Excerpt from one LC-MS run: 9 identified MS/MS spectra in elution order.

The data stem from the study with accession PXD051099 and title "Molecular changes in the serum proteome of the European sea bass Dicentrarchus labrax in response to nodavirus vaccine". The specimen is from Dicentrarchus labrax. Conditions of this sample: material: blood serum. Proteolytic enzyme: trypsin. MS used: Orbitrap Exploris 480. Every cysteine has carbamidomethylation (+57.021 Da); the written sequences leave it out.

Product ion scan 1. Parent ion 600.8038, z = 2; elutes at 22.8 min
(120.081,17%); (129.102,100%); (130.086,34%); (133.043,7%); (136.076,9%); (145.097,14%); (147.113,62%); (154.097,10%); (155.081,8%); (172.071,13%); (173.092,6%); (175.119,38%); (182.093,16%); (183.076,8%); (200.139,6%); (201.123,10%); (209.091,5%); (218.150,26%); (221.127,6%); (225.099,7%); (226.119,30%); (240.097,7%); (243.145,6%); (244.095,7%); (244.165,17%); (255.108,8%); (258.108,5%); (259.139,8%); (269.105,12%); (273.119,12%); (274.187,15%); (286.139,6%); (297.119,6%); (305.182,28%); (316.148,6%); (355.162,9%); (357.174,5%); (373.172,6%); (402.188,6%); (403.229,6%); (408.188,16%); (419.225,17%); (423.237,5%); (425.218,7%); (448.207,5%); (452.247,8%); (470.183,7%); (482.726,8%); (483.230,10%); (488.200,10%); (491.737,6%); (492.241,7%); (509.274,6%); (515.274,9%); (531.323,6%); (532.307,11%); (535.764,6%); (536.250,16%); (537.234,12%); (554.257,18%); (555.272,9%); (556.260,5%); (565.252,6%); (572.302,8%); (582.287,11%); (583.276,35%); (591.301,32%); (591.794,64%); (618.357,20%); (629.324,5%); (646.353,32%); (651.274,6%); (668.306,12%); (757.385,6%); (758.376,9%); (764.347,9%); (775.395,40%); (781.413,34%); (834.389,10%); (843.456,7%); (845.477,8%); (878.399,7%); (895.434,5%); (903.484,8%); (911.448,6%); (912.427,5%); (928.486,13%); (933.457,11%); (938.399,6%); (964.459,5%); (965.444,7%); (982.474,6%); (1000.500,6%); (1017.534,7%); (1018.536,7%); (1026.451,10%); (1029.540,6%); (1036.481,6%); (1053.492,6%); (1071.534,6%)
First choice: GNTFYSKEVR
P(correct): 99%
Precursor error: -0.4 ppm; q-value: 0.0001
Ions assigned:
120.081 imm(F)
136.076 imm(Y)
172.071 b2
175.119 y1
255.108 b3-H2O
273.119 b3
274.187 y2
403.229 y3
515.274 y8^2
531.323 y4
591.794 precursor-H2O^2
618.357 y5
781.413 y6
928.486 y7
1029.540 y8

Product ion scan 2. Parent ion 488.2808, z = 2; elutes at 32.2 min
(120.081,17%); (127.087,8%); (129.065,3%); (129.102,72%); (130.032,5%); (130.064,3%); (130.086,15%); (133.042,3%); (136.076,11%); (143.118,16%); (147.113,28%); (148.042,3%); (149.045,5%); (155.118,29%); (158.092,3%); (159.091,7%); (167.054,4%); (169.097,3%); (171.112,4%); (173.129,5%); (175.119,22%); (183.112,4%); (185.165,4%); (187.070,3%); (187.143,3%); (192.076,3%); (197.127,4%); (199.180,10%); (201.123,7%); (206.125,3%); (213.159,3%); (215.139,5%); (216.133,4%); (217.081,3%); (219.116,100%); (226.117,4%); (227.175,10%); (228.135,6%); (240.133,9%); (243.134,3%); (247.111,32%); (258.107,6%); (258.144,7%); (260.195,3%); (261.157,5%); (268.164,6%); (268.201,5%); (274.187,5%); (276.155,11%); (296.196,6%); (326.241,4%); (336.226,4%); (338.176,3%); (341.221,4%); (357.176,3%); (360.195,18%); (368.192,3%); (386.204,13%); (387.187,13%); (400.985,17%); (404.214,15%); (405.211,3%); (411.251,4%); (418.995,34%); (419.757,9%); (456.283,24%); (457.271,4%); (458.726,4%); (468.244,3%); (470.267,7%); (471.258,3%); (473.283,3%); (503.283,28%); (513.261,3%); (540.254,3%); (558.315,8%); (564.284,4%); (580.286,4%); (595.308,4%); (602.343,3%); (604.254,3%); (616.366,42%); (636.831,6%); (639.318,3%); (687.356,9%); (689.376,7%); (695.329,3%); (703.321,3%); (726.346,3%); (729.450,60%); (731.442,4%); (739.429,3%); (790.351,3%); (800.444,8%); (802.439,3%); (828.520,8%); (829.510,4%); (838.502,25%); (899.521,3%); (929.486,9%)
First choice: M[Oxidation]VILVQEK
P(correct): 99%
Precursor error: -0.0 ppm; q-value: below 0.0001; Source protein: Inter-alpha-trypsin inhibitor heavy chain 3b, tandem duplicate 1 (LOC127372346, A0A8P4KPX1); Taxon: Dicentrarchus labrax
Ions assigned:
129.102 y1-H2O
130.086 y1-NH3
147.113 y1
183.112 b2-CH4SO
219.116 a2
247.111 b2
258.144 y2-H2O
276.155 y2
296.196 b3-CH4SO
326.241 internal-VIL
341.221 internal-LVQ
357.176 internal-VQE
360.195 b3
386.204 y3-H2O
387.187 y3-NH3
404.214 y3
456.283 precursor-CH4SO^2
473.283 b4
503.283 y4
616.366 y5
729.450 y6
828.520 y7

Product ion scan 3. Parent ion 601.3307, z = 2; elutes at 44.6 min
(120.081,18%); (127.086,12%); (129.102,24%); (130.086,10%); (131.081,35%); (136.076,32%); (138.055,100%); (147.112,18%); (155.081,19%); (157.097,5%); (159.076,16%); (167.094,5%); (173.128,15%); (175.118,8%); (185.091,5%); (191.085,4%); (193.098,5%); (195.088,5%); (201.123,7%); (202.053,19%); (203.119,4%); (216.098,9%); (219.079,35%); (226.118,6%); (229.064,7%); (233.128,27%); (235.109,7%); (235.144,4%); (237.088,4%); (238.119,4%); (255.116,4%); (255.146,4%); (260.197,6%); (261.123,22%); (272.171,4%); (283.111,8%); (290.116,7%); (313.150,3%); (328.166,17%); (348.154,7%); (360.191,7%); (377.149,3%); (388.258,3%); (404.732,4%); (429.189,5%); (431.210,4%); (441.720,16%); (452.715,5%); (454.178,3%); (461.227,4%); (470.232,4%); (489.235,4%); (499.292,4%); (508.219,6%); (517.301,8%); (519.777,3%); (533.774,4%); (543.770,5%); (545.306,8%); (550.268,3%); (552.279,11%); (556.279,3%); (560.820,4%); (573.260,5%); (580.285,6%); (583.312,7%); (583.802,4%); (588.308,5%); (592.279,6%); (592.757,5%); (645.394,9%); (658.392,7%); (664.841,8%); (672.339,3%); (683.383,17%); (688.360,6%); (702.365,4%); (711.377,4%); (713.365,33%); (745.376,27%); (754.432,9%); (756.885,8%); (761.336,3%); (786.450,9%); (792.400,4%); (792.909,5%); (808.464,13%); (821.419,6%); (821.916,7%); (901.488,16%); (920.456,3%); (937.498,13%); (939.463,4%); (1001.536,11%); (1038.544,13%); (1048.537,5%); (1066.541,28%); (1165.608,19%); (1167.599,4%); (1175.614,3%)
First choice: SLSQQIEQIR
P(correct): 90%
Precursor error: +0.5 ppm; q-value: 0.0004; Source protein: Collagen alpha-1(I) chain (col1a1a, A0A8C4NXC0); Taxon: Dicentrarchus labrax
Ions assigned:
173.128 a2
175.118 y1
201.123 b2
545.306 y4
658.392 y5
786.450 y6
1001.536 y8
Another precursor seems to contribute: AM[Oxidation]ASPYVEEYKEQLK, 3+, precursor 601.29. Ions: y1 147.112, b2 219.079, y2 260.197, b3 290.116, b4 377.149, y3 388.258, y4 517.301, y5 645.394, y7 937.498, y8 1066.541, y9 1165.608

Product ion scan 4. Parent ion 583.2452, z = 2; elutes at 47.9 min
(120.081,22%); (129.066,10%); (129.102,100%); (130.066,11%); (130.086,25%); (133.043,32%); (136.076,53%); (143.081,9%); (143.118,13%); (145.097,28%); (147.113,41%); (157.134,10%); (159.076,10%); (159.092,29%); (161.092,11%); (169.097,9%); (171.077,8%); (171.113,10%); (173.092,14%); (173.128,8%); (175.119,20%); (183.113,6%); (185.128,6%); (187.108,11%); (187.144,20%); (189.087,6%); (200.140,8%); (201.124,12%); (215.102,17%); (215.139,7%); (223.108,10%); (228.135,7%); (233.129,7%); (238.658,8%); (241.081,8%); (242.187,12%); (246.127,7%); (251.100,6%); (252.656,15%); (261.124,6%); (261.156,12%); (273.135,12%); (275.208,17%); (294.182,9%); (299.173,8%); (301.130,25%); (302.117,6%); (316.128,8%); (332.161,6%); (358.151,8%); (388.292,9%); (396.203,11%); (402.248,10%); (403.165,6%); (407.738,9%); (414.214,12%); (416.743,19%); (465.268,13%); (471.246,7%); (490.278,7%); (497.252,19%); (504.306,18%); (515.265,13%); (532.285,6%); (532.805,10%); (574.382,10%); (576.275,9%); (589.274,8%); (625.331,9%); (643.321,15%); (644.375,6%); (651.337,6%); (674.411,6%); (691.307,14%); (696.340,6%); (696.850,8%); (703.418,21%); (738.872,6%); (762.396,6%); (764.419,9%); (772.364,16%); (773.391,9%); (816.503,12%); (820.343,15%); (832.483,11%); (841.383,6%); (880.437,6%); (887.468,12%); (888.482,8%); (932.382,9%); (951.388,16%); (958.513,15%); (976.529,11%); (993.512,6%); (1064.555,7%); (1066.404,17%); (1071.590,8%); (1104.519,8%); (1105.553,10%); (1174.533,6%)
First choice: VDMEDWEGGK
P(correct): 99%
Precursor error: +0.1 ppm; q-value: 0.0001; Source protein: Fibrinogen C-terminal domain-containing protein (LOC127355608, A0A8C4DLX5); Taxon: Dicentrarchus labrax
Ions assigned:
129.102 y1-H2O
130.086 y1-NH3
147.113 y1
159.092 imm(W)
187.108 a2
215.102 b2
261.156 y3
576.275 y5
691.307 y6
820.343 y7
951.388 y8
1066.404 y9

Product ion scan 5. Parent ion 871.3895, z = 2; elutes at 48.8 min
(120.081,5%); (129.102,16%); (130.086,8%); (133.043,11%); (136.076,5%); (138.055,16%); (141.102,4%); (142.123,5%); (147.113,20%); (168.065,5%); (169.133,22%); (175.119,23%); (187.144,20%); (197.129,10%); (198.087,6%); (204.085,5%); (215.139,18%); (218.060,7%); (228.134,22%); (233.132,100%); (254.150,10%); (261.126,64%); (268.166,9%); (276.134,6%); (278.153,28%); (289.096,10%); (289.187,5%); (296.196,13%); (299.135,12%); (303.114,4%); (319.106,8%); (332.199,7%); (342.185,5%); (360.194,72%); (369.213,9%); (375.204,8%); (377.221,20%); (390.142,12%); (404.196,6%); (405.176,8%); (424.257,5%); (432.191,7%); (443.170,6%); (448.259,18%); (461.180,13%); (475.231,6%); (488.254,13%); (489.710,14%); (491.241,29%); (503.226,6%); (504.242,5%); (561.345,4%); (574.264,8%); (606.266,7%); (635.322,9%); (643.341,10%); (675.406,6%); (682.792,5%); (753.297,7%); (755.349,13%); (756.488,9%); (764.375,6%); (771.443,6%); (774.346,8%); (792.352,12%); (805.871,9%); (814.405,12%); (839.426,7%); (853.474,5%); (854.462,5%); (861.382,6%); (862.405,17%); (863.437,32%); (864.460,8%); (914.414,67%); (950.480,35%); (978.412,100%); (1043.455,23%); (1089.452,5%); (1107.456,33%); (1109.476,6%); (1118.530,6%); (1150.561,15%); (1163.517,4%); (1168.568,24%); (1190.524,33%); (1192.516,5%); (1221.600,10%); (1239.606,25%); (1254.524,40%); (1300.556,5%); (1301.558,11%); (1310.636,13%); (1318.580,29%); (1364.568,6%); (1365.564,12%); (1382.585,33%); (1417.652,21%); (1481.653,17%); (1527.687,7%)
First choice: M[Oxidation]IVQFEPQM[Oxidation]DGCVR
P(correct): 99%
Precursor error: +0.6 ppm; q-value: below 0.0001; Source protein: Sex hormone-binding globulin (shbg, Q5MNV9); Taxon: Dicentrarchus labrax
Ions assigned:
120.081 imm(F)
133.043 imm(C(cam))
175.119 y1
197.129 b2-CH4SO
233.132 a2
261.126 b2
296.196 b3-CH4SO
332.199 a3
342.185 b3-H2O
360.194 b3
375.204 internal-VQF
405.176 internal-QFE
424.257 b4-CH4SO
488.254 b4
489.710 y8^2
491.241 y4
504.242 internal-VQFE
606.266 y5
635.322 b5
682.792 y11-H2O^2
753.297 y6
914.414 y8-CH4SO
978.412 y8
1043.455 y9-CH4SO
1089.452 y9-H2O
1107.456 y9
1190.524 y10-CH4SO
1254.524 y10
1318.580 y11-CH4SO
1364.568 y11-H2O
1365.564 y11-NH3
1382.585 y11
1417.652 y12-CH4SO
1481.653 y12

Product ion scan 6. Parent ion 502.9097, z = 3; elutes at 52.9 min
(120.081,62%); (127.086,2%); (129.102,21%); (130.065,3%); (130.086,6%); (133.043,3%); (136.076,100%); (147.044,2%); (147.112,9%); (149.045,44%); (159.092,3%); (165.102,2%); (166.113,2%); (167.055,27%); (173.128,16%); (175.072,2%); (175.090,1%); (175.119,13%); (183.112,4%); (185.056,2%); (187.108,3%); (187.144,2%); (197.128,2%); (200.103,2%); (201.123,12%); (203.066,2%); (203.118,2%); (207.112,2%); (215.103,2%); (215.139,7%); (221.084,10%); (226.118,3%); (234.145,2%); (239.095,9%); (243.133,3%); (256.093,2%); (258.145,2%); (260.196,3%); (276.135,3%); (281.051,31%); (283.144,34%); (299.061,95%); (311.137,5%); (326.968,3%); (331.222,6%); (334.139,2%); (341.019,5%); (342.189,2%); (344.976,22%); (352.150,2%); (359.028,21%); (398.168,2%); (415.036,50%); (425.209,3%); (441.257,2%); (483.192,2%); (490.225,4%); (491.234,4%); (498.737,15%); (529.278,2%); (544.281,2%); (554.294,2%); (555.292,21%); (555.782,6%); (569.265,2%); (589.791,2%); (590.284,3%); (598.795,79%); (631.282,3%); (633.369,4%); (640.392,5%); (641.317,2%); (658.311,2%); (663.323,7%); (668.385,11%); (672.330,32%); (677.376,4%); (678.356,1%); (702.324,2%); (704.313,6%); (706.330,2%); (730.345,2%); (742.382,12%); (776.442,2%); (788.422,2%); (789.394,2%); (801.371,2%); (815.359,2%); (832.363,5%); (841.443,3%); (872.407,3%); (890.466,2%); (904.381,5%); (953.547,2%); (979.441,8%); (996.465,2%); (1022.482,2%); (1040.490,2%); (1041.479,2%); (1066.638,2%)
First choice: YFSIFQCTERR
P(correct): 99%
Precursor error: -0.8 ppm; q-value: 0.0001; Source protein: Sushi domain-containing protein (A0A8C4NRY6); Taxon: Dicentrarchus labrax
Ions assigned:
120.081 imm(F)
133.043 imm(C(cam))
136.076 imm(Y)
166.113 y2^2
173.128 internal-SI-CO
175.119 y1
183.112 internal-SI-H2O
201.123 internal-SI
276.135 internal-FQ
283.144 a2
311.137 b2
331.222 y2
398.168 b3
425.209 y6^2
490.225 y7-NH3^2
498.737 y7^2
544.281 y4-NH3
589.791 y9-H2O^2
590.284 y9-NH3^2
598.795 y9^2
658.311 b5
663.323 y10-H2O^2
672.330 y10^2
704.313 y5-NH3
832.363 y6-NH3
979.441 y7-NH3
996.465 y7

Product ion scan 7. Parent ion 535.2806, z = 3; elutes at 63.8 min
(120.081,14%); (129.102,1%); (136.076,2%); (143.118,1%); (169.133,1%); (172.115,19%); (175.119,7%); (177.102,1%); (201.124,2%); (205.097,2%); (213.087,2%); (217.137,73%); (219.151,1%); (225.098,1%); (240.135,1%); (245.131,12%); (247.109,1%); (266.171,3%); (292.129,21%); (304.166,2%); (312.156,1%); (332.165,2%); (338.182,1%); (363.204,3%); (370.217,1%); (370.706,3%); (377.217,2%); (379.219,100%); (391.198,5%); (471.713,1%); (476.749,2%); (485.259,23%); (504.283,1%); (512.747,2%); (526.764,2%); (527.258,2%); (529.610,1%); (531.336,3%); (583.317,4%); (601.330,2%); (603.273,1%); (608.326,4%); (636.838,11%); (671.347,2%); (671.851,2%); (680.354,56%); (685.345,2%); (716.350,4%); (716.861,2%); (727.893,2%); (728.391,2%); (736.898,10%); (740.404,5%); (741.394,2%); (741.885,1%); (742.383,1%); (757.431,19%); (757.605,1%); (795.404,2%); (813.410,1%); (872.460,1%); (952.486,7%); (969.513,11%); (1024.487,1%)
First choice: MLSGFVPDPESLRR
P(correct): 99%
Precursor error: +0.7 ppm; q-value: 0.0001; Source protein: Alpha-2-macroglobulin (LOC127362163, A0A8P4KEH9); Taxon: Dicentrarchus labrax
Ions assigned:
120.081 imm(F)
175.119 y1
177.102 internal-GF-CO
201.124 internal-LS
205.097 internal-GF
213.087 internal-PD
217.137 a2
245.131 b2
266.171 y4^2
292.129 internal-SGF
304.166 a3
312.156 internal-VPD
332.165 b3
370.217 y6-H2O^2
370.706 y6-NH3^2
379.219 y6^2
391.198 internal-SGFV
476.749 y8-NH3^2
485.259 y8^2
531.336 y4
583.317 internal-PESLR
608.326 y10^2
636.838 y11^2
671.347 y12-H2O^2
671.851 y12-H2O^2 13C
680.354 y12^2
727.893 y13-H2O^2
728.391 y13-H2O^2 13C
736.898 y13^2
740.404 y6-NH3
757.431 y6
872.460 y7
952.486 y8-NH3
969.513 y8

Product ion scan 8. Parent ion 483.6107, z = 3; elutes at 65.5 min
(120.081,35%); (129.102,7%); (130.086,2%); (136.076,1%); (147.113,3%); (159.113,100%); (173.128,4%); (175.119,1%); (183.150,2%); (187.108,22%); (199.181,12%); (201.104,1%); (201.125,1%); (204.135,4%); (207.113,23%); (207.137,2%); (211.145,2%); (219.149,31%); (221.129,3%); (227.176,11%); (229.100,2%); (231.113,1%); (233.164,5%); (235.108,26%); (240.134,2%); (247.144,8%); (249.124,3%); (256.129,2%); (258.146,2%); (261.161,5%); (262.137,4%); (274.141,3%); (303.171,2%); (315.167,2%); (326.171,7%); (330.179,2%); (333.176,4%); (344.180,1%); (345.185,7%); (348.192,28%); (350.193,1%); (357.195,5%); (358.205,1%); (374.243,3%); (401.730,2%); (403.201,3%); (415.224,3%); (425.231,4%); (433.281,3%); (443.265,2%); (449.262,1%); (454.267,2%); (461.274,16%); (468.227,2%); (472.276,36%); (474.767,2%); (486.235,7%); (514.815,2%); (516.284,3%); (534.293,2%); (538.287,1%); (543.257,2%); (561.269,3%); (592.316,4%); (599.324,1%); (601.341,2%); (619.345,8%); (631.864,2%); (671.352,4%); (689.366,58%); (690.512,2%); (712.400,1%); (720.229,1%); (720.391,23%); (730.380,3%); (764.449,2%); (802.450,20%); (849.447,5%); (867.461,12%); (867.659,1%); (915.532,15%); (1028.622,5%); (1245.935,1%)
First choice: SVSFIIIPMKEGK
P(correct): 99%
Precursor error: -0.4 ppm; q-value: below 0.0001; Source protein: Complement C3 (LOC127354389, A0A8C4HN87); Taxon: Dicentrarchus labrax
Ions assigned:
120.081 imm(F)
129.102 y1-H2O
130.086 y1-NH3
147.113 y1
159.113 a2
183.150 internal-IP-CO
187.108 b2
199.181 internal-II-CO
201.104 internal-PM-CO
204.135 y2
207.113 internal-SF-CO
211.145 internal-IP
227.176 internal-II
229.100 internal-PM
233.164 internal-FI-CO
235.108 internal-SF
240.134 internal-KE-H2O
256.129 b3-H2O
258.146 internal-KE
261.161 internal-FI
274.141 b3
315.167 y3-H2O
333.176 y3
345.185 y6^2
357.195 internal-PMK
374.243 internal-FII
401.730 y7^2
403.201 b4-H2O
443.265 y4-H2O
449.262 y8-H2O^2
461.274 y4
514.815 y9^2
516.284 b5-H2O
534.293 b5
543.257 internal-PMKEG
592.316 y5
631.864 y11^2
671.352 y6-H2O
689.366 y6
802.450 y7
915.532 y8
1028.622 y9
Another precursor seems to contribute: VFTFPLDK, 2+, precursor 483.77. Ions: b2 247.144, b3 348.192, y4 472.276, y5 619.345, y6 720.391, y7 867.461

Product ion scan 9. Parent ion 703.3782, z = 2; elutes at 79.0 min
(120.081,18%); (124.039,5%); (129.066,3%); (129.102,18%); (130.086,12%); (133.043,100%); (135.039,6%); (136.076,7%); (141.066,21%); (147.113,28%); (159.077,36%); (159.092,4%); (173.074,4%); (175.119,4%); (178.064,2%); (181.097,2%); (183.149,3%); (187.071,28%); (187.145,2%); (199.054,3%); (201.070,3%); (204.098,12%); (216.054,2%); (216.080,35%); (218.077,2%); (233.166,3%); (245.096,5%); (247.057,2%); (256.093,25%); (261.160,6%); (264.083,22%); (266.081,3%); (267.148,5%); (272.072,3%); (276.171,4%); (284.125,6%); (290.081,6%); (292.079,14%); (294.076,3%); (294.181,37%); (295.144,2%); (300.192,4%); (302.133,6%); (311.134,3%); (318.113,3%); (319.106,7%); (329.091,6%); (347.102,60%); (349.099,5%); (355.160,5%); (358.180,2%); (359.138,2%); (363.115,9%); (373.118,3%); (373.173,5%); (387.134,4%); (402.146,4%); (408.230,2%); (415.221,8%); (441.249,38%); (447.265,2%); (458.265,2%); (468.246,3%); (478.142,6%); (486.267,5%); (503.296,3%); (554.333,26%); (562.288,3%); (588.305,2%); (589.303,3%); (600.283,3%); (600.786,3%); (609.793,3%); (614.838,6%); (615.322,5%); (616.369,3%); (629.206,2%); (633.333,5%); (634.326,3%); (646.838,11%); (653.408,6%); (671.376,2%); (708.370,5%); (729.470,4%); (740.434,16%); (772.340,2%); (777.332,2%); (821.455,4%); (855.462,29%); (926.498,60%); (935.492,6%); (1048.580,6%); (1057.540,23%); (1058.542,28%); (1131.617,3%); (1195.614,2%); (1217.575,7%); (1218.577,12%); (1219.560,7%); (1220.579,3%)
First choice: IPM[Oxidation]LNIEVSAFR
P(correct): 90%
Precursor error: -1.2 ppm; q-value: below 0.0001; Source protein: Apolipoprotein Ba (apoba, A0A8C4DSJ0); Taxon: Dicentrarchus labrax
Ions assigned:
120.081 imm(F)
175.119 y1
183.149 a2
358.180 b3
468.246 y8^2
589.303 y10-H2O^2
614.838 y11-CH4SO^2
646.838 y11^2
671.376 precursor-CH4SO^2
708.370 y6
821.455 y7
926.498 b8
935.492 y8
1048.580 y9
1131.617 y10-CH4SO
1195.614 y10
Another precursor seems to contribute: GECMADSVLFFK, 2+, precursor 702.32. Ions: y1 147.113, b2 187.071, y2 294.181, b3 347.102, y3 441.249, b4 478.142, y4 554.333, y6 740.434, y7 855.462, y9 1057.540, y10 1217.575